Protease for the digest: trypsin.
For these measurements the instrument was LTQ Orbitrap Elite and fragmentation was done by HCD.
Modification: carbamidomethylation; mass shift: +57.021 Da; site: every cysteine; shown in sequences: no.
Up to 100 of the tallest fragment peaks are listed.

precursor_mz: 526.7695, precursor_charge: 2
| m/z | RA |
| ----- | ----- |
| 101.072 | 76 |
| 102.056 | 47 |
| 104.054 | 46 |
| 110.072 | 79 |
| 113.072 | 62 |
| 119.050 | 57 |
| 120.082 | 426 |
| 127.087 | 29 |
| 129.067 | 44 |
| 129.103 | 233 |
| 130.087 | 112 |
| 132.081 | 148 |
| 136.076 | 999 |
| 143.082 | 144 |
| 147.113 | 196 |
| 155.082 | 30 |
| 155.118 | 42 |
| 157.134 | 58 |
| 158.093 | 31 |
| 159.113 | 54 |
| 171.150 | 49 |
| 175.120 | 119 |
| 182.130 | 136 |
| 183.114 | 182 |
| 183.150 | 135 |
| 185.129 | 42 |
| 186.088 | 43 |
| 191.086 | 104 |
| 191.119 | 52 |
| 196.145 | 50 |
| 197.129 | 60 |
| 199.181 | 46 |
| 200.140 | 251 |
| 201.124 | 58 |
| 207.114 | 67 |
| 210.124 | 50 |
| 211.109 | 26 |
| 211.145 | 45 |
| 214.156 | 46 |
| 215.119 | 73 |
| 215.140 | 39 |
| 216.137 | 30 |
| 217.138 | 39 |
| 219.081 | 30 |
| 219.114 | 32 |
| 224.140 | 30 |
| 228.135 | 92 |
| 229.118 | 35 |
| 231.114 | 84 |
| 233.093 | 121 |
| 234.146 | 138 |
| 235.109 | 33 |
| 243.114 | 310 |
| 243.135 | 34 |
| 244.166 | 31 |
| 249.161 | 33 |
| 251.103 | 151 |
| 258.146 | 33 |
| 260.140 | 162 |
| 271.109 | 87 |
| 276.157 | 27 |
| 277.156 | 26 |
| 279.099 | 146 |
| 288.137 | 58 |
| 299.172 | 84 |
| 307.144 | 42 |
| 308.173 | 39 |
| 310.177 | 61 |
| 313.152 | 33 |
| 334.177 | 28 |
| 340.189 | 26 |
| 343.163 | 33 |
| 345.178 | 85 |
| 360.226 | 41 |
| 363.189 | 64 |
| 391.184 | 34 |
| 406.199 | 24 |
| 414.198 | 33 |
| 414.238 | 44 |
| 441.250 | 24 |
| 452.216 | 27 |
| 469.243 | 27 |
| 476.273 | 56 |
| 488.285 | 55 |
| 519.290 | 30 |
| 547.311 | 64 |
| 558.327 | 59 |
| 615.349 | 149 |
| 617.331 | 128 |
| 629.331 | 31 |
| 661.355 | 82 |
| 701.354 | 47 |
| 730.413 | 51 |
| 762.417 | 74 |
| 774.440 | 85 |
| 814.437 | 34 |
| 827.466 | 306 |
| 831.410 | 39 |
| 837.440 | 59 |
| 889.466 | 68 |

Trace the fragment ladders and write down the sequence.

Precursor neutral mass is 1051.524 Da (m/z 526.7695, charge state 2+).

For the y series, read from the C-terminus and start from water plus a proton (19.018):
y1 147.113: +128.095 = K
y2 234.146: +87.033 = S
y3 363.189: +129.043 = E
y4 476.273: +113.084 = L/I
y5 547.311: +71.038 = A
y6 661.355: +114.044 = N
y7 774.440: +113.085 = L/I
y8 889.466: +115.026 = D
Interval from the last y ion to the full peptide (MH+): 163.07 = Y

With a calculated mass of 1051.519 Da, YDLNALESK is the matched peptide. Caveat: nothing in these steps tells L from I.

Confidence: 99%
Matched peaks: 147.113 [y1], 234.146 [y2], 363.189 [y3], 476.273 [y4], 547.311 [y5], 661.355 [y6], 774.440 [y7], 889.466 [y8], 279.099 [b2], 129.103 [y1-H2O], 130.087 [y1-NH3], 216.137 [y2-H2O], 345.178 [y3-H2O], 251.103 [a2], 299.172 [LNA internal], 343.163 [DLN internal], 414.198 [DLNA internal], 102.056 [immonium E], 136.076 [immonium Y]